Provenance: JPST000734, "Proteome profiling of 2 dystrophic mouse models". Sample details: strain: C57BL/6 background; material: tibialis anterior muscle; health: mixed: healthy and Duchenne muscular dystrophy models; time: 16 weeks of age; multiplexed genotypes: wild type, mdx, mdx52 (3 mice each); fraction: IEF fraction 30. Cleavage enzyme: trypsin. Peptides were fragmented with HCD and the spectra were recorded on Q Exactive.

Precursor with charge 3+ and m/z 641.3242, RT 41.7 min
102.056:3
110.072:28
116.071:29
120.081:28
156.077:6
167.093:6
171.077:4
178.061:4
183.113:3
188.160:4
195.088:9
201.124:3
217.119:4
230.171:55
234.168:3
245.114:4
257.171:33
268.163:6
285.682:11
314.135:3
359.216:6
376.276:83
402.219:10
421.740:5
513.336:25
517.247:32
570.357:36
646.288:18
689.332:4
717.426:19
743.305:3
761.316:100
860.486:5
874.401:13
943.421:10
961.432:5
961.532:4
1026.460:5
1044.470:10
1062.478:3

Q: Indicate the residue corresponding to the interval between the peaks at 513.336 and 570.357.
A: Spacing 57.021 -> glycine (G), residue mass 57.021.

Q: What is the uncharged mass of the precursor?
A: (m/z − 1.00728) × 3 = 1920.951 Da.

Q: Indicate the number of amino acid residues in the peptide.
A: 13 residues.

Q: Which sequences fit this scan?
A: (tmt)-GDDEDISTE(me)FGHK(tmt)
Est. probability: 90%

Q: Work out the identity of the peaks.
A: b5 (761.316), y1 (376.276), cleaved tag (230.171), y3 (570.357), y2²⁺ (257.171), b3 (517.247), imm. H (110.072), imm. F (120.081), y2 (513.336), y4 (717.426), b4 (646.288), b6 (874.401), y3²⁺ (285.682), b7-H2O (943.421), b2 (402.219), b8-H2O (1044.470), internal GH (195.088), internal GH-CO (167.093), y4²⁺ (359.216), b7 (961.432), y5 (860.486), y5-H2O²⁺ (421.740), internal TE(me) (245.114), internal TE(me)-CO (217.119), y6 (961.532), internal IS-H2O (183.113), internal IS (201.124), b5-H2O (743.305), imm. E (102.056), b8 (1062.478)

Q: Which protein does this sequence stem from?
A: Histidine-rich calcium-binding protein (Hrc, Q9WVE4), residues 468 to 480.

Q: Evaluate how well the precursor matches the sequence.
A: The computed m/z is 641.3230; the error is therefore +1.9 ppm.

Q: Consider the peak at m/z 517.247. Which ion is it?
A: The m/z 517.247 peak is b3, meaning the first 3 residues (GDD), charge 1+.